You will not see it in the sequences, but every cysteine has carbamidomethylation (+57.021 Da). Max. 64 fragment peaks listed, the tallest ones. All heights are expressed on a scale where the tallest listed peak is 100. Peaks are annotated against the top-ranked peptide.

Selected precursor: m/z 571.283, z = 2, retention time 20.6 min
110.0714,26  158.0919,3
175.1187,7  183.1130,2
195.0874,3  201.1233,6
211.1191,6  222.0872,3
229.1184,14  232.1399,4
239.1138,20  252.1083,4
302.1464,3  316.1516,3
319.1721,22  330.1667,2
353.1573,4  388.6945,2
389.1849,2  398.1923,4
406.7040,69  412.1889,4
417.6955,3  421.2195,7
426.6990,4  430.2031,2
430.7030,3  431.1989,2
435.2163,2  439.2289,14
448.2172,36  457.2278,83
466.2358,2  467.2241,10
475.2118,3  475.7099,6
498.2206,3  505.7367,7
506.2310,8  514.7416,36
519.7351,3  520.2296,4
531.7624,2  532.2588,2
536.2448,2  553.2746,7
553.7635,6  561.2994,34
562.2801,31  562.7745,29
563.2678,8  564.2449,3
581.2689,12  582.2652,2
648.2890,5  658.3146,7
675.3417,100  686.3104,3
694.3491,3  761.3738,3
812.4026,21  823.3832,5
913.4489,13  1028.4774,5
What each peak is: 675.3417 -> y6, 457.2278 -> y8++, 406.7040 -> y7++, 514.7416 -> y9++, 448.2172 -> y4, 561.2994 -> y5, 562.2801 -> prec-H2O++, 562.7745 -> prec-NH3++, 110.0714 -> H immonium, 319.1721 -> y3, 812.4026 -> y7, 239.1138 -> internal TH, 229.1184 -> b2, 439.2289 -> a4, 913.4489 -> y8, 581.2689 -> b5, 467.2241 -> b4, 506.2310 -> y9-NH3++, 658.3146 -> y6-NH3, 175.1187 -> y1, 553.2746 -> a5, 505.7367 -> y9-H2O++, 201.1233 -> a2, 475.7099 -> b9-NH3++, 211.1191 -> internal TH-CO, 1028.4774 -> y9, 353.1573 -> internal THN, 398.1923 -> y7-NH3++, 252.1083 -> internal HN, 232.1399 -> y2, 564.2449 -> b5-NH3, 158.0919 -> y1-NH3, 302.1464 -> y3-NH3, 694.3491 -> b6, 330.1667 -> b3, 430.2031 -> y4-H2O
Call: LDTHNLESGR
Conf.: 99%
PTMs: none
Chemical formula: C46H76N16O18
Intensity explained: 87%
Bonds covered: 9 of 9
Measured neutral mass: 1140.551 Da

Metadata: Conditions of this sample: run type: standard. Fragmentation used: HCD. These are synthetic peptides, not a digest.